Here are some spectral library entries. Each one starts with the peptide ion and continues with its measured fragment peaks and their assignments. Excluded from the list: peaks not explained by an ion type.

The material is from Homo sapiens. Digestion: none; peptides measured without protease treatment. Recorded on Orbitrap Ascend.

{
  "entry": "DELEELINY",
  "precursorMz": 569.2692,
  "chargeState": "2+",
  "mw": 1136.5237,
  "ms2": {"136.076": [100, "immonium Y"], "182.081": [76, "y1"], "217.082": [81, "a2"], "245.077": [89, "b2"], "279.098": [57, "y2-NH3"], "296.124": [62, "y2"], "358.161": [72, "b3"], "372.177": [83, "int ELE"], "469.193": [23, "b4-H2O"], "487.206": [42, "b4"], "616.246": [85, "b5"], "711.322": [22, "b6-H2O"], "729.330": [68, "b6"]}
}
Certainty: confident, 99%